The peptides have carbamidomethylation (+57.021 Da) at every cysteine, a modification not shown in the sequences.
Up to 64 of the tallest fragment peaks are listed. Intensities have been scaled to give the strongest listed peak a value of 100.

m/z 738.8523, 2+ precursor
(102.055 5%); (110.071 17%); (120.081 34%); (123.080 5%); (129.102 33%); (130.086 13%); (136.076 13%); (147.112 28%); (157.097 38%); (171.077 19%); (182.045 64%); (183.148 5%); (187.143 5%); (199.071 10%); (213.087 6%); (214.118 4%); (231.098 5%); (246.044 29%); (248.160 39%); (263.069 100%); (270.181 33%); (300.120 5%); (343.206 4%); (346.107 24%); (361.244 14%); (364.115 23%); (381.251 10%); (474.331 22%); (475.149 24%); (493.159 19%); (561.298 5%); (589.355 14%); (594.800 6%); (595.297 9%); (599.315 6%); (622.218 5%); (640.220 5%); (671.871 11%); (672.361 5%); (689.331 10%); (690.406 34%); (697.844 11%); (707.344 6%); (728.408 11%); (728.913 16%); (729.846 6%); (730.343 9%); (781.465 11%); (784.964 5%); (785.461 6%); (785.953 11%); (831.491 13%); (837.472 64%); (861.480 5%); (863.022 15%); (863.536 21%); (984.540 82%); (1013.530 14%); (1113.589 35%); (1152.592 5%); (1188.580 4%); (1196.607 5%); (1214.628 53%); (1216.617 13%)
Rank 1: DM[Oxidation]TEFFTDLITK (secure, 99%)
Molecular formula: C66H101N13O23S
Monoisotopic mass: 1475.6854 Da
Mass error: +3.1 ppm
Bonds covered: 10 of 11
Source protein: Ubiquitin carboxyl-terminal hydrolase 34 (USP34, Q70CQ2)
Residues: 1978-1989
Peak labels:
147.112  y(1)
248.160  y(2)
361.244  y(3)
474.331  y(4)
589.355  y(5)
690.406  y(6)
837.472  y(7)
984.540  y(8)
1113.589  y(9)
1214.628  y(10)
263.069  b(2)
364.115  b(3)
493.159  b(4)
129.102  y(1)-H2O
130.086  y(1)-NH3
199.071  b(2)-CH4SO
300.120  b(3)-CH4SO
346.107  b(3)-H2O
475.149  b(4)-H2O
622.218  b(5)-H2O
729.846  precursor-H2O^2+
730.343  precursor-NH3^2+
213.087  int(TE-H2O)
231.098  int(TE)
102.055  Imm-E
120.081  Imm-F

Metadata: Material from Homo sapiens was analysed. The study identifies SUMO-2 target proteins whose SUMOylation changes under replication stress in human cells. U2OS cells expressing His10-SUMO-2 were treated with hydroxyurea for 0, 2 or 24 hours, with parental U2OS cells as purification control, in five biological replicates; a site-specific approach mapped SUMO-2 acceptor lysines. Sample conditions: strain: U2OS; treatment: hydroxyurea; time: 24 h; extract: His10-SUMO-2 conjugate purification (denaturing). The protein sample was treated with trypsin for digestion. Fragmented by HCD.